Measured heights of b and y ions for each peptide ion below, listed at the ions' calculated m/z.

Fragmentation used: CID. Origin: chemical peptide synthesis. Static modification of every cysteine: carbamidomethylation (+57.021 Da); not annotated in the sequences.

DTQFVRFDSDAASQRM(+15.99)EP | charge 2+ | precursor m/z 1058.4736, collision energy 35
492.209	1	b4+
548.250	1	y4+
554.240	1	y10++
676.308	1	y5+
720.823	2	b13++
747.378	2	b6+
763.339	3	y13++
763.340	3	y6+
784.852	1	b14++
812.873	1	y14++
834.377	3	y7+
862.903	6	b15++
886.407	2	y15++
894.447	8	b7+
905.415	49	y8+
936.421	4	b16++
1000.942	100	b17++
1000.960	100	y17++
1009.474	57	b8+
1020.441	2	y9+
1096.506	7	b9+
1107.474	23	y10+
1211.533	55	b10+
1222.500	1	y11+
1282.570	2	b11+
1353.607	2	b12+
1369.569	2	y12+
1440.639	1	b13+
1568.698	1	b14+

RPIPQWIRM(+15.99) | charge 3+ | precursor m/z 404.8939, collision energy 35
166.053	12	y1+
184.126	1	b3++
218.123	4	y3++
232.653	5	b4++
254.161	72	b2+
296.682	36	b5++
311.163	27	y4++
322.154	20	y2+
367.245	40	b3+
389.722	47	b6++
423.718	37	y6++
435.238	40	y3+
446.264	16	b7++
464.298	2	b4+
480.260	100	y7++
524.314	43	b8++
528.787	1	y8++
592.357	23	b5+
621.318	57	y4+
749.376	2	y5+
778.436	4	b6+
846.429	1	y6+

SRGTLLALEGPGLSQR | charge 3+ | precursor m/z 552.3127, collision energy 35
175.119	2	y1+
244.140	1	b2+
252.150	1	y4++
258.150	1	b5++
301.162	1	b3+
303.178	9	y2+
314.692	2	b6++
329.188	59	y6++
350.211	8	b7++
357.698	45	y7++
390.210	49	y3+
402.210	1	b4+
406.753	30	b8++
422.220	13	y8++
471.274	77	b9++
478.762	12	y9++
499.785	91	b10++
503.294	15	y4+
514.280	6	y10++
515.294	3	b5+
560.315	9	y5+
576.822	13	b12++
628.378	10	b6+
633.364	53	b13++
657.368	100	y6+
676.880	28	b14++
677.888	5	y13++
699.415	28	b7+
706.399	1	y14++
714.389	85	y7+
740.910	8	b15++
784.449	1	y15++
812.499	13	b8+
843.432	29	y8+
941.541	24	b9+
956.516	2	y9+
998.563	24	b10+
1027.553	1	y10+
1152.637	1	b12+

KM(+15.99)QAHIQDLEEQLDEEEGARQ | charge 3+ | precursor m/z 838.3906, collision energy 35
276.138	1	b2+
303.178	9	y2+
306.650	1	b5++
363.192	1	b6++
374.215	3	y3+
404.196	1	b3+
427.221	3	b7++
431.236	20	y4+
467.199	1	y8++
475.233	3	b4+
484.735	12	b8++
523.741	1	y9++
541.277	12	b9++
560.279	23	y5+
587.770	1	y10++
605.798	15	b10++
612.292	6	b5+
652.292	2	y11++
670.319	26	b11++
689.321	22	y6+
716.813	2	y12++
725.376	18	b6+
734.348	60	b12++
773.355	3	y13++
790.891	100	b13++
818.364	30	y7+
830.868	1	y14++
848.404	15	b14++
853.435	4	b7+
894.898	5	y15++
912.925	32	b15++
933.391	69	y8+
951.440	4	y16++
968.462	8	b8+
977.447	36	b16++
1019.969	7	y17++
1041.968	27	b17++
1046.475	34	y9+
1055.488	2	y18++
1070.479	14	b18++
1081.546	5	b9+
1105.997	51	b19++
1119.517	4	y19++
1174.533	13	y10+
1184.048	55	b20++
1193.035	6	y20++
1210.589	7	b10+
1303.576	11	y11+
1339.631	6	b11+
1432.619	6	y12+
1467.690	1	b12+
1545.703	2	y13+
1580.774	1	b13+
1660.730	2	y14+
1695.801	1	b14+
1788.788	1	y15+
1824.843	1	b15+

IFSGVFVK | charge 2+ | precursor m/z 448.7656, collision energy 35
147.113	1	y1+
246.181	1	y2+
261.160	34	b2+
348.192	3	b3+
392.224	1	y7++
393.250	1	y3+
405.213	1	b4+
492.318	1	y4+
504.282	1	b5+
549.340	4	y5+
636.372	100	y6+
651.350	1	b6+
750.419	1	b7+
783.440	10	y7+